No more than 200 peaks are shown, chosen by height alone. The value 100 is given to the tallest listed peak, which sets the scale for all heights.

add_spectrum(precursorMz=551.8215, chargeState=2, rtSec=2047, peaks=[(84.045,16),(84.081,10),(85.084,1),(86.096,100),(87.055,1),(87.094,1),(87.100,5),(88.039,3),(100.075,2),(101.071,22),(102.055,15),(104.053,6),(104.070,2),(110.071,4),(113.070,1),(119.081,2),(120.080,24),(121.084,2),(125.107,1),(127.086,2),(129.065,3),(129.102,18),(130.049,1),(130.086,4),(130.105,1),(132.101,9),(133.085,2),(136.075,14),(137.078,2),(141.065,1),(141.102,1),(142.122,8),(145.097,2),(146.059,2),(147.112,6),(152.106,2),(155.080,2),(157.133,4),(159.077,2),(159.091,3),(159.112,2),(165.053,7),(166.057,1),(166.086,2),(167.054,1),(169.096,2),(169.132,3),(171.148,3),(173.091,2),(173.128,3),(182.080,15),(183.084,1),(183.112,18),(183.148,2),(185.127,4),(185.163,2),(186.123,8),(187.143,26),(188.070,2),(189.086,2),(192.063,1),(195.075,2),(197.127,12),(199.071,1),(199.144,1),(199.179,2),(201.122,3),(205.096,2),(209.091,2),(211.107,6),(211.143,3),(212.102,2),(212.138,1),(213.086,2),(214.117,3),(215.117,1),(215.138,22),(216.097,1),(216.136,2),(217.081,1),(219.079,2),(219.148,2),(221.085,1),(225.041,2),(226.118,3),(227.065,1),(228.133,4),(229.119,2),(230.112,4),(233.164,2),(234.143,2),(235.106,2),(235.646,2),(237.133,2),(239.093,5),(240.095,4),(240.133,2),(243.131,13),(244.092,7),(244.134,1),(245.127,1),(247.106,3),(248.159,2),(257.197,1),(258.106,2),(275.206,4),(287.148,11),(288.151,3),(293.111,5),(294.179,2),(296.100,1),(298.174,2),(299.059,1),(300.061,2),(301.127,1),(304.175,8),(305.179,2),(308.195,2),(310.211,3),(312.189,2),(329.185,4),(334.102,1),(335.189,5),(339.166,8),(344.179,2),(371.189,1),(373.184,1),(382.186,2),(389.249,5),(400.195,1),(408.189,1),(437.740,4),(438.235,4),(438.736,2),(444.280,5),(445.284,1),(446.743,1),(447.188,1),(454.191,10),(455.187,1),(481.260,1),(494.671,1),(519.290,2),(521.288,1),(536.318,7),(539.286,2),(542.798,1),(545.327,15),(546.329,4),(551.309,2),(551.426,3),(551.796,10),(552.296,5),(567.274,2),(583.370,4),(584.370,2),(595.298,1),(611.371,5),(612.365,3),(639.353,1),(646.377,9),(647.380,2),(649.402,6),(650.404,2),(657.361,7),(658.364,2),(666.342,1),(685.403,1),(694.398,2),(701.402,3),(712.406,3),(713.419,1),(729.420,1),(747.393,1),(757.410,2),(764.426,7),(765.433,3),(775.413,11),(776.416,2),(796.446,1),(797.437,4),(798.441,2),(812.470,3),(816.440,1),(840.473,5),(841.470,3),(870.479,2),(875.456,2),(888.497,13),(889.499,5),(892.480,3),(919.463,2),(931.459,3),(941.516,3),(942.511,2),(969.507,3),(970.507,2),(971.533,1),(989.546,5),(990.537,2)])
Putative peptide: LTLETPLTSK
Match confidence: confident
PTMs: none; Molecular formula: C49H87N11O17; Matched intensity: 37%; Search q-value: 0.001; Source protein: G-prodeshotein coupled receptor 4 (GPR4, P46093); Precursor neutral mass: 1101.628 Da; Residues whose order the peaks leave open: P6-L7
Annotated peaks:
y1	147.112
y2	234.143
y3	335.189
y5	545.327
y6	646.377
y7	775.413
y8	888.497
y9	989.546
b2	215.138
y1-H2O	129.102
y1-NH3	130.086
y2-H2O	216.136
y7-H2O	757.410
y8-H2O	870.479
y9-H2O	971.533
b2-H2O	197.127
b3-H2O	310.211
a2	187.143
internal-TPL-H2O	294.179
internal-TPL	312.189
internal-TLE	344.179
immonium E-H2O	84.045
immonium K-NH3	84.081
immonium L/I	86.096
immonium E	102.055
immonium K-NH3 isotope	85.084
immonium L/I isotope	87.100
y1-H2O isotope	130.105
y5 isotope	546.329
y6 isotope	647.380
y7 isotope	776.416
y8 isotope	889.499
y9 isotope	990.537

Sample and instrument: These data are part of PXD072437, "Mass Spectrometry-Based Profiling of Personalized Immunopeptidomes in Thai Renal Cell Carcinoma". Material from Homo sapiens was analysed. Sample preparation did not include digestion with a protease. Instrument used: Q Exactive HF.